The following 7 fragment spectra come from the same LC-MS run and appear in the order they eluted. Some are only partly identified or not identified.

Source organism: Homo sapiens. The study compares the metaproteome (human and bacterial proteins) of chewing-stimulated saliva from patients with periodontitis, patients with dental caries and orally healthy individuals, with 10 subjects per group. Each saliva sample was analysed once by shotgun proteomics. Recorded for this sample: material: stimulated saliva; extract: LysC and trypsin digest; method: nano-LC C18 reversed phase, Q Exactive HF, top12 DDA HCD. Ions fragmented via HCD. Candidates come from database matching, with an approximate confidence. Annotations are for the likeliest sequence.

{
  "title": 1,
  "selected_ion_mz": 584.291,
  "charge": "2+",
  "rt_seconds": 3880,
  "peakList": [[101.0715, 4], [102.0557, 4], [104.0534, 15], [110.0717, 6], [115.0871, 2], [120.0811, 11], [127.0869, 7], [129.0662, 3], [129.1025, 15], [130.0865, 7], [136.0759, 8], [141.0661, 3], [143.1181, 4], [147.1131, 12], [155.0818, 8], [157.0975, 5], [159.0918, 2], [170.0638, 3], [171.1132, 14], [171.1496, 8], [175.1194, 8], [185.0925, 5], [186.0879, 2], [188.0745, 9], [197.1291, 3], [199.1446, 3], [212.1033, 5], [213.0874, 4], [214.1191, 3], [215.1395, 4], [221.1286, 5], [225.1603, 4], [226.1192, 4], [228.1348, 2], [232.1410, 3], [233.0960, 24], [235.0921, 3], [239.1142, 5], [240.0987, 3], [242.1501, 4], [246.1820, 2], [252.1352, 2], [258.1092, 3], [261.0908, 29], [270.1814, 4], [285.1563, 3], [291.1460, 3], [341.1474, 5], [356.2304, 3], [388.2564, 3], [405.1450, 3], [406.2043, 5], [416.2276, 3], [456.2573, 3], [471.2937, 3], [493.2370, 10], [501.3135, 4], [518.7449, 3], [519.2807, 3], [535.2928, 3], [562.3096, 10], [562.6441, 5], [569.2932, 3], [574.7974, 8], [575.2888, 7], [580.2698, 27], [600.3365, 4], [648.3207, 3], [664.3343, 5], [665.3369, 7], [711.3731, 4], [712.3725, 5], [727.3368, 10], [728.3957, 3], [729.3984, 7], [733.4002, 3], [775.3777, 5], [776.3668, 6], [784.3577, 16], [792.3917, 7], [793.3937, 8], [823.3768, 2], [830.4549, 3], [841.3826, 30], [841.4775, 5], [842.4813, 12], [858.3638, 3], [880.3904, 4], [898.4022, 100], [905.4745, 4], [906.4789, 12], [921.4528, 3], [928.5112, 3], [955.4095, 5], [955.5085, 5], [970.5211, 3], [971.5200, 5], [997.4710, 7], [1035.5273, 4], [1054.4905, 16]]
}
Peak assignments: y1 +R 175.1194; y2 +G 232.1410; y4 +SS 406.2043; y5 +S 493.2370; y6 +S 580.2698; y7 +F 727.3368; y8 +G 784.3577; y9 +G 841.3826; y10 +G 898.4022; y11 +V 997.4710; y12 +G 1054.4905; b2 +LG 171.1132; b3 +V 270.1814; y9-H2O 823.3768; y10-H2O 880.3904; y12-H2O^2 518.7449; a2 143.1181; precursor-H2O^2 575.2888; int. GVG 214.1191; imm. F 120.0811
Peptide call: LGVGGGFSSSSGR
Match confidence: 0.99
Matched intensity: 39%; Bond coverage: 11 of 12

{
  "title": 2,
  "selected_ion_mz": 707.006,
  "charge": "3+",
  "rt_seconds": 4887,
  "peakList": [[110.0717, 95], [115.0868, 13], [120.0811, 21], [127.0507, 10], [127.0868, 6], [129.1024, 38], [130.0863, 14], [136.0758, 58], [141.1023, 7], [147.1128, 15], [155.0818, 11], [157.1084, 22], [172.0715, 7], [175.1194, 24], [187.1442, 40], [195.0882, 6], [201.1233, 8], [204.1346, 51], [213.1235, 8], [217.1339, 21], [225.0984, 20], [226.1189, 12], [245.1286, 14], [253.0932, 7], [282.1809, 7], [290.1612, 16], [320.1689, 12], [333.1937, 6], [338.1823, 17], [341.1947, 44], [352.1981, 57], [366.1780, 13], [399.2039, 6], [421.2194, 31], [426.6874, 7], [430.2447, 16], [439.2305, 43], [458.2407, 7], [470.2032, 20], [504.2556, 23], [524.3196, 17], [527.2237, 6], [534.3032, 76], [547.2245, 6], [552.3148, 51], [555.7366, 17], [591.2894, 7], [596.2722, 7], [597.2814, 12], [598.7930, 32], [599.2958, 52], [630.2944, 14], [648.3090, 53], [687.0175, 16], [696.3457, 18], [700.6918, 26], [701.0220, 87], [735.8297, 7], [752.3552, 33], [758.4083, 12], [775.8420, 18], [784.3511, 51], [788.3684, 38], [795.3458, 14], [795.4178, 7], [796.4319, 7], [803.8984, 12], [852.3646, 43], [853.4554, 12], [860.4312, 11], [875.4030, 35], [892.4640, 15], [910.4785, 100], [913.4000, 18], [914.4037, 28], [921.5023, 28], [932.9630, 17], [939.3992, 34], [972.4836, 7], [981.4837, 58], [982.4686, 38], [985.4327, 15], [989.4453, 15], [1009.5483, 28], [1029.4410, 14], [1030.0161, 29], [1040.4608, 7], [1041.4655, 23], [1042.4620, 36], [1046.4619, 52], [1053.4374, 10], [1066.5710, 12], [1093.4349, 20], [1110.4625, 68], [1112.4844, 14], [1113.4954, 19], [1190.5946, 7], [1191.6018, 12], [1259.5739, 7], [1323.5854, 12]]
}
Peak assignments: y1 +K 147.1128; y2 +G 204.1346; y3 +H 341.1947; y4 +Y 504.2556; y5 +S 591.2894; y6 +G 648.3090; y7 +M(ox) 795.3458; y8 +G 852.3646; y8^2 426.6874; y9 +S 939.3992; y9^2 470.2032; y10 +N 1053.4374; y10^2 527.2237; y11 +G 1110.4625; y11^2 555.7366; y14 +GGV 1323.5854; y15^2 +F 735.8297; y16^2 +P 784.3511; b3 +TLH 352.1981; b4 +S 439.2305; b5 +L 552.3148; b7 +PF 796.4319; b8 +G 853.4554; b9 +G 910.4785; b10 +V 1009.5483; b11 +G 1066.5710; y1-H2O 129.1024; y1-NH3 130.0863; y6-H2O 630.2944; y8-CH4SO 788.3684; y10-CH4SO 989.4453; y11-CH4SO 1046.4619; y11-NH3 1093.4349; y11-NH3^2 547.2245; y14-CH4SO 1259.5739; y16-CH4SO^2 752.3552; y16-NH3^2 775.8420; y18-H2O^2 875.4030; b4-H2O 421.2194; b5-H2O 534.3032; b9-H2O 892.4640; a2 187.1442; a5 524.3196; int. GN 172.0715; int. HG 195.0882; int. SL 201.1233; int. PF-CO 217.1339; int. HS 225.0984; int. PF 245.1286; int. LHS 338.1823; int. PFGGV 458.2407; imm. H 110.0717; imm. F 120.0811; imm. Y 136.0758
Peptide call: TLHSLPFGGVGNSGM(ox)GSYHGK
Match confidence: 0.99
Matched intensity: 64%; Bond coverage: 18 of 20

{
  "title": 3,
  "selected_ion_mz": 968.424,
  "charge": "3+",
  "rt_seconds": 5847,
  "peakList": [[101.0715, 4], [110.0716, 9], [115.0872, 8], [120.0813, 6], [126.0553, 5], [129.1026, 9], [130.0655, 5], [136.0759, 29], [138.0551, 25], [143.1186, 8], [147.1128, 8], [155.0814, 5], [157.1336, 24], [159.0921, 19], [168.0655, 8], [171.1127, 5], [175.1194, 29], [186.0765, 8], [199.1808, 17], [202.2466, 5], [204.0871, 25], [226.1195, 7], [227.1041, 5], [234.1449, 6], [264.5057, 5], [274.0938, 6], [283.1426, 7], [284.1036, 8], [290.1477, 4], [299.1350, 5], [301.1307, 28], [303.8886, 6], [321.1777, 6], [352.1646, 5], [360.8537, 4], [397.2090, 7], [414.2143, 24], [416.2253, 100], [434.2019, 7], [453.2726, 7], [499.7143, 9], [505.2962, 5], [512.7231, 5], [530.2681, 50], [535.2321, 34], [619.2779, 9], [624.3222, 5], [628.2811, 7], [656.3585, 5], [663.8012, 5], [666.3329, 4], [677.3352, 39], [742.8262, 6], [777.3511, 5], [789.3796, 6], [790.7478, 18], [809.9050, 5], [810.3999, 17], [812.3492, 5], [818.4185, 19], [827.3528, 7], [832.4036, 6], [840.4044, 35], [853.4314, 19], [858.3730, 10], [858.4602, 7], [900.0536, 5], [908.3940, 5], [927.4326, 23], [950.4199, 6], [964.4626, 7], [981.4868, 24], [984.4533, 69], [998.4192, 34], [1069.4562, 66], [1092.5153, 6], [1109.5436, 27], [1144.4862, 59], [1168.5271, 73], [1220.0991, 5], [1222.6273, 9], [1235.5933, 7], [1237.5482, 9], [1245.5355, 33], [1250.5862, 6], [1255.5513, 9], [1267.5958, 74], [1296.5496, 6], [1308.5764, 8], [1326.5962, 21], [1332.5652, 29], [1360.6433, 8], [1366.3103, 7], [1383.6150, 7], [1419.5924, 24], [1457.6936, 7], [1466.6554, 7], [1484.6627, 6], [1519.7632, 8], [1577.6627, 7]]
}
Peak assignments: y1 +R 175.1194; y4 +PGS 416.2253; y5 +N 530.2681; y6 +F 677.3352; y7 +Y 840.4044; y8 +S 927.4326; y9 +G 984.4533; y10 +C(cam) 1144.4862; y11 +T 1245.5355; y12 +S 1332.5652; y13 +S 1419.5924; y15 +GT 1577.6627; b2 +AV 171.1127; b7 827.3528; b9 +GN 998.4192; b9^2 499.7143; b10 +A 1069.4562; b10^2 535.2321; b11 +V 1168.5271; b12 +S 1255.5513; b12^2 628.2811; b13 +A 1326.5962; b13^2 663.8012; b14 +G 1383.6150; b15 +T 1484.6627; b12-H2O 1237.5482; b12-H2O^2 619.2779; b13-H2O 1308.5764; b15-H2O 1466.6554; b16-H2O^2 777.3511; a2 143.1186; int. PG 155.0814; imm. H 110.0716; imm. F 120.0813; imm. Y 136.0759
Peptide call: AVIN(deam)HMC(cam)GNAVSAGTSSTC(cam)GSYFNPGSR
Match confidence: 0.70
Next best: AVINHMC(cam)GN(deam)AVSAGTSSTC(cam)GSYFNPGSR, 0.30

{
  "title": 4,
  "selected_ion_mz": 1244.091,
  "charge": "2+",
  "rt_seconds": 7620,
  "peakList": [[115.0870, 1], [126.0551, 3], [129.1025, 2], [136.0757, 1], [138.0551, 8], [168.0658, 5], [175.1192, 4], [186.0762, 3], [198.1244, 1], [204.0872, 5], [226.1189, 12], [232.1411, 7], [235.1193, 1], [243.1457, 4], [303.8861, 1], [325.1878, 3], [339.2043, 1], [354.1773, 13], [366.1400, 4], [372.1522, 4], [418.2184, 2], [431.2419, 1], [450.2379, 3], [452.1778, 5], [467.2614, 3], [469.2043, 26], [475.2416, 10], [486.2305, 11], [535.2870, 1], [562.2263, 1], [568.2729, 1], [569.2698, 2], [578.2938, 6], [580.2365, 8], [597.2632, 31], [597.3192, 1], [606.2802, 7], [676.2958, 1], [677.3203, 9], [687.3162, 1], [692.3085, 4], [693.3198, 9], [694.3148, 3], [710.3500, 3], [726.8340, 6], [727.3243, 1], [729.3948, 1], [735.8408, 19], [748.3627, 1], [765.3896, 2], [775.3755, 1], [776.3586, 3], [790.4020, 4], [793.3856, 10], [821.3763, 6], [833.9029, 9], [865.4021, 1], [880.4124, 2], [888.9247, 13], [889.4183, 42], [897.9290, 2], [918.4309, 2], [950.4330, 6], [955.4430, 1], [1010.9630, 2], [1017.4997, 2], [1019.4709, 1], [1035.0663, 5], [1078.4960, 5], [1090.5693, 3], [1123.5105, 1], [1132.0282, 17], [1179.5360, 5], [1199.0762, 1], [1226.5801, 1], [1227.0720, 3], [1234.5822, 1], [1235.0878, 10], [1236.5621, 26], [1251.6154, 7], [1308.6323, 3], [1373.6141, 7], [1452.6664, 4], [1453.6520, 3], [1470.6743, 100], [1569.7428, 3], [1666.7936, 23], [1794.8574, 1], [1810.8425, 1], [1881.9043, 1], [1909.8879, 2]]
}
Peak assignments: y1 +R 175.1192; y2 +G 232.1411; y3 +W 418.2184; y4 +G 475.2416; y5 +M 606.2802; y6 +A 677.3203; y7 +L 790.4020; y8 +C(cam) 950.4330; y9 +Q 1078.4960; y10 +T 1179.5360; y11 +G 1236.5621; y12 +H 1373.6141; y12^2 687.3162; y13 +P 1470.6743; y13^2 735.8408; y14 +V 1569.7428; y15 +P 1666.7936; y15^2 833.9029; y16 +Q 1794.8574; y16^2 897.9290; y17 +D 1909.8879; y17^2 955.4430; y18^2 +Q 1019.4709; y20^2 +PQ 1132.0282; b4 450.2379; b5 +Q 578.2938; b6 +D 693.3198; b7 +Q 821.3763; b8 +P 918.4309; b9 +V 1017.4997; b11 +PH 1251.6154; b12 +G 1308.6323; b16 1810.8425; b17 +A 1881.9043; y13-H2O 1452.6664; y13-NH3 1453.6520; y13-H2O^2 726.8340; y13-NH3^2 727.3243; y16-H2O^2 888.9247; y16-NH3^2 889.4183; y18-NH3^2 1010.9630; y20-NH3^2 1123.5105; b6-NH3 676.2958; b11-NH3 1234.5822; a7 793.3856; precursor-H2O^2 1235.0878; int. PQ-CO 198.1244; int. PQ 226.1189; int. PH 235.1193; int. QPV 325.1878; int. LPQ 339.2043; int. PQQ 354.1773; int. QQD 372.1522; int. PVPH 431.2419; int. LPQQ 467.2614; int. PQQD 469.2043; int. PQQDQ 597.2632; int. PQQDQP 694.3148
Peptide call: (pyro)-QLPQQDQPVPHGTQC(cam)LAMGWGR
Match confidence: 0.99
Matched intensity: 83%; Bond coverage: 19 of 21

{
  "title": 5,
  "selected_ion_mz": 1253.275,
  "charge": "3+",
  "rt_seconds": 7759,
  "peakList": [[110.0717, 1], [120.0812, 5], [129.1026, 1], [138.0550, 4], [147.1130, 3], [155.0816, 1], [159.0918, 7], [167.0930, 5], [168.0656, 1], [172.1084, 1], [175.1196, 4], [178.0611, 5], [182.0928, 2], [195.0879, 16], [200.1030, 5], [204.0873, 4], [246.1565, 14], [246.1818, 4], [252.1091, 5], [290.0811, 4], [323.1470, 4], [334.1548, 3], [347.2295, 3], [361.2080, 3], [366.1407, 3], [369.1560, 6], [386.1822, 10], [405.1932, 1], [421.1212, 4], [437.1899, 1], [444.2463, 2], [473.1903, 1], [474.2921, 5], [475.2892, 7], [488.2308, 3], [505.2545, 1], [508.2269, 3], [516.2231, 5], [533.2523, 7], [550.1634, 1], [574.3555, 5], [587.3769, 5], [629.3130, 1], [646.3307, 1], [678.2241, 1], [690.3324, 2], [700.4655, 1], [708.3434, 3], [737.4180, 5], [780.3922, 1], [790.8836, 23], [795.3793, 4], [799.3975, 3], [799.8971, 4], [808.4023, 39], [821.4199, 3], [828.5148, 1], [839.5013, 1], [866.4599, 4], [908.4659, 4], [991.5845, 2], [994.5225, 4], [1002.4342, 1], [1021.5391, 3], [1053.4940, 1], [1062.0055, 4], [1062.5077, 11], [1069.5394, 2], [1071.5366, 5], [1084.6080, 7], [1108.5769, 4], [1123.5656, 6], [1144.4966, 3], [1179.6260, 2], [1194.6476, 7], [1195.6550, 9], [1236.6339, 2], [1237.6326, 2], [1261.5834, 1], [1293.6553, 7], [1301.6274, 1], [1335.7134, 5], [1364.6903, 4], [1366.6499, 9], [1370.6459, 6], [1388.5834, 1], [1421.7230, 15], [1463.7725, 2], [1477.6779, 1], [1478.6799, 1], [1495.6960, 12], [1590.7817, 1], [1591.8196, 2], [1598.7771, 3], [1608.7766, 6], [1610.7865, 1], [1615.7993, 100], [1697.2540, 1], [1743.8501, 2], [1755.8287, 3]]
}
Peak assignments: y1 +R 175.1196; y2 +A 246.1565; y6 795.3793; y7 +L 908.4659; y8 +I 1021.5391; y9 +S 1108.5769; y10 +A 1179.6260; y11 +G 1236.6339; y12 +G 1293.6553; y13 +A 1364.6903; y14 +G 1421.7230; y16 +GH 1615.7993; y16^2 808.4023; y29^2 1590.7817; b23^2 1261.5834; y16-NH3 1598.7771; y16-H2O^2 799.3975; y16-NH3^2 799.8971; int. GH-CO 167.0930; int. GH 195.0879; int. NH 252.1091; int. GHGA 323.1470; int. FW 334.1548; int. ILTF 475.2892; imm. H 110.0717; imm. F 120.0812; imm. W 159.0918; y11 iso1 1237.6326
Peptide call: FMPSDRALVFVDNHDNQRGHGAGGASILTFWDAR
Match confidence: 0.90
Matched intensity: 50%; Bond coverage: 13 of 33

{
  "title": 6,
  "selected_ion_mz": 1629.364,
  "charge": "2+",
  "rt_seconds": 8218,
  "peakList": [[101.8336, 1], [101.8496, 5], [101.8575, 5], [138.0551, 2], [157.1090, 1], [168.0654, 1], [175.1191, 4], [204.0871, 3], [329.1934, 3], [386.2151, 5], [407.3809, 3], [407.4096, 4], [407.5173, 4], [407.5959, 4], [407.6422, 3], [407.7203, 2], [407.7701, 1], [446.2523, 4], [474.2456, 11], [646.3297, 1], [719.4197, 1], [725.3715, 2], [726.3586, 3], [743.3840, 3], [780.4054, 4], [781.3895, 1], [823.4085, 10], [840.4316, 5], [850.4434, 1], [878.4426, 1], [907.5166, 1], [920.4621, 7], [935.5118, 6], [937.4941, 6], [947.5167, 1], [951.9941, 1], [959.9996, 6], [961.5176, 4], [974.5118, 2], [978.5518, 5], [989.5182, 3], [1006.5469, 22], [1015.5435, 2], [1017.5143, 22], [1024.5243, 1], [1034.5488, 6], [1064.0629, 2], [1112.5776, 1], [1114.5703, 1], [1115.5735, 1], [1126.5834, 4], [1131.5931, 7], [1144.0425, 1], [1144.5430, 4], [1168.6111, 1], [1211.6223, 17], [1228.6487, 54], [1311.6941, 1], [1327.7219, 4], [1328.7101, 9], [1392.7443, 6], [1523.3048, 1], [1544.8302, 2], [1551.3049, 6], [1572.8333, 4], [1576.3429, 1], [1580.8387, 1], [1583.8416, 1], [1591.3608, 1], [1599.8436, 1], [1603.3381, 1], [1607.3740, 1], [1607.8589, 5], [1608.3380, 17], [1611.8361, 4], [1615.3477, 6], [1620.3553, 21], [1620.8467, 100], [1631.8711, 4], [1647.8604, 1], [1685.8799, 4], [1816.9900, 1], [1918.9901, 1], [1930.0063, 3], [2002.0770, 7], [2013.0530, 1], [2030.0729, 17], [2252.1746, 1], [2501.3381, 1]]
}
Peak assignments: y1 +R 175.1191; y3 +PG 329.1934; y4 +G 386.2151; y6 +PY 646.3297; y7 +P 743.3840; y8 +P 840.4316; y9 +P 937.4941; y10 +P 1034.5488; y11 +P 1131.5931; y12 +P 1228.6487; y13 +V 1327.7219; y17 1685.8799; y19 +PF 1930.0063; y22 +PPQ 2252.1746; y22^2 1126.5834; y28^2 1392.7443; y31^2 +GPY 1551.3049; b4 474.2456; b7 +PPG 725.3715; b9 +PL 935.5118; b10 +A 1006.5469; b13 +PPQ 1328.7101; b15 +PF 1572.8333; b20 2030.0729; b20^2 1015.5435; b21^2 +P 1064.0629; b22^2 +P 1112.5776; y1-H2O 157.1090; y7-NH3 726.3586; y8-NH3 823.4085; y9-NH3 920.4621; y10-NH3 1017.5143; y11-NH3 1114.5703; y12-NH3 1211.6223; b10-NH3 989.5182; b13-NH3 1311.6941; b16-H2O 1611.8361; b20-NH3 2013.0530; a4 446.2523; a9 907.5166; a10 978.5518; a15 1544.8302; a20 2002.0770; precursor-H2O^2 1620.3553; precursor-NH3^2 1620.8467; y11-NH3 iso1 1115.5735
Peptide call: RGPYPPGPLAPPQPFGPGFVPPPPPPPYGPGR
Match confidence: 0.99
Matched intensity: 78%; Bond coverage: 18 of 31

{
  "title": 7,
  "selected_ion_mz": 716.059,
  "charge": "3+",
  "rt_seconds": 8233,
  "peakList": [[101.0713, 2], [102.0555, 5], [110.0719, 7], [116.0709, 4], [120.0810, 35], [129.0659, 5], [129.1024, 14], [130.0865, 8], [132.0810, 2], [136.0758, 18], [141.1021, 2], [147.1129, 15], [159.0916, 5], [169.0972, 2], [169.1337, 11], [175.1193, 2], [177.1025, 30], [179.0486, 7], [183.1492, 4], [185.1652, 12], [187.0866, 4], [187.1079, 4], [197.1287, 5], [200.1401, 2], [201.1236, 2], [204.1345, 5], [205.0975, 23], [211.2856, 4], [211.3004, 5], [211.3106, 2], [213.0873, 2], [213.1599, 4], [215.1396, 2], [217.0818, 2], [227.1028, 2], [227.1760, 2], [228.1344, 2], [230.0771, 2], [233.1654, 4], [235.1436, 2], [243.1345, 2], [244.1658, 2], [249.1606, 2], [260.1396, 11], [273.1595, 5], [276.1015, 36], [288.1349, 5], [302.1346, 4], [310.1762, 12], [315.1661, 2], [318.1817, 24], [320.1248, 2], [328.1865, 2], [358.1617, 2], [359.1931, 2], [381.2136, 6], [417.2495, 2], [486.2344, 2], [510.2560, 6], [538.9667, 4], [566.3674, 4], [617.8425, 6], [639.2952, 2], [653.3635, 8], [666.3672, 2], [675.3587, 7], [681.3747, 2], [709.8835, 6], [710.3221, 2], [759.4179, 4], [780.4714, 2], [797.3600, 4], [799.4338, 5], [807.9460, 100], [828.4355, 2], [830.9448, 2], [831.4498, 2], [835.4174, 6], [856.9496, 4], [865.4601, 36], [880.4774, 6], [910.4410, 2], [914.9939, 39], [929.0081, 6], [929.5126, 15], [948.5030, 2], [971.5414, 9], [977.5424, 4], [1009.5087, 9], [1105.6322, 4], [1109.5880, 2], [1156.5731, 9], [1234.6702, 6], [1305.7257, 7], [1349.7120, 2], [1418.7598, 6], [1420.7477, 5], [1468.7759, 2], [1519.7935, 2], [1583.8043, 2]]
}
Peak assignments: y1 +K 147.1129; y2 +Y 310.1762; y3 +A 381.2136; y4 +E 510.2560; y5 +E 639.2952; y7 +PV 835.4174; y8 +L 948.5030; y11^2 +NLR 666.3672; y12 +S 1418.7598; y12^2 709.8835; y13^2 +V 759.4179; y14^2 +P 807.9460; y15^2 +D 865.4601; y16^2 +V 914.9939; y17^2 +I 971.5414; b2 +GF 205.0975; b3 +I 318.1817; b4 +V 417.2495; y1-H2O 129.1024; y1-NH3 130.0865; y14-NH3^2 799.4338; y15-NH3^2 856.9496; b2-H2O 187.0866; a2 177.1025; int. VS-H2O 169.0972; int. PV-CO 169.1337; int. IV-CO 185.1652; int. VS 187.1079; int. PV 197.1287; int. NL-CO 200.1401; int. DP 213.0873; int. IV 213.1599; int. NL 228.1344; int. SNL 315.1661; int. IVD 328.1865; int. VEE 358.1617; imm. E 102.0555; imm. F 120.0810; imm. Y 136.0758
Peptide call: GFIVDPVSNLRLPVEEAYK
Match confidence: 0.99
Matched intensity: 63%; Bond coverage: 14 of 18